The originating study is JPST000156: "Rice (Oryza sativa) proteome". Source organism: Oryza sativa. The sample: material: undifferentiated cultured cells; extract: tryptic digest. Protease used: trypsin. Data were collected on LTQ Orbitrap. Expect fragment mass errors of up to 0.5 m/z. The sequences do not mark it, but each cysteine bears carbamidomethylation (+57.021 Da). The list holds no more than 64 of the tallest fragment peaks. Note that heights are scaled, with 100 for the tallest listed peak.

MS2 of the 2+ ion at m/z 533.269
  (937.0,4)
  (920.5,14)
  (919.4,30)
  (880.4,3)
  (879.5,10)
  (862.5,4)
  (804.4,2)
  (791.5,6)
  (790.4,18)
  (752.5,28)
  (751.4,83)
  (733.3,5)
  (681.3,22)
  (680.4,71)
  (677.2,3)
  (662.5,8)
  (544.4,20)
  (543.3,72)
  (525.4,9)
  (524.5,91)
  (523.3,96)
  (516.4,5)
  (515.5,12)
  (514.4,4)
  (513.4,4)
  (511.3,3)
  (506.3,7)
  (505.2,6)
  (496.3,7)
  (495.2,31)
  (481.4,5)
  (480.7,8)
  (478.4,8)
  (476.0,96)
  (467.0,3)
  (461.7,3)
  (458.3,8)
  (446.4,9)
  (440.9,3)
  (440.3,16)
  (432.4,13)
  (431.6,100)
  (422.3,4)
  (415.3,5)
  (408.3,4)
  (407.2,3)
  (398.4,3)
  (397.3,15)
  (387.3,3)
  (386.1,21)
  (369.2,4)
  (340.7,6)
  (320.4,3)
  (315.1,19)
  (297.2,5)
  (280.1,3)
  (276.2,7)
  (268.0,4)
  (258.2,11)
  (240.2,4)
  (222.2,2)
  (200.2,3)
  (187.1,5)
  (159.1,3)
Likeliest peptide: DAQAHPGIEK, 99%
Modifications: none
Calculated monoisotopic mass: 1064.5251 Da
Share of listed intensity explained: 73%
Bonds covered: 9 of 9
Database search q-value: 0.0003
Order not shown by the fragments: none
What each peak is: a2 (159.1); b2 (187.1); y2-H2O (258.2); y2 (276.2); b3-H2O (297.2); b3 (315.1); y6++ (340.7); b4-NH3 (369.2); b4 (386.1); b4 isotope (387.3); y8++ (440.3); y4 (446.4); y9++ (476.0); b5-H2O (505.2); b5-NH3 (506.3); b5 (523.3); prec-H2O++ (524.5); y5 (543.3); y5 isotope (544.4); b7 (677.2); y6 (680.4); y6 isotope (681.3); y7-H2O (733.3); y7 (751.4); y7 isotope (752.5); b8 (790.4); b8 isotope (791.5); y8-NH3 (862.5); y8 (879.5); y8 isotope (880.4); b9 (919.4); b9 isotope (920.5)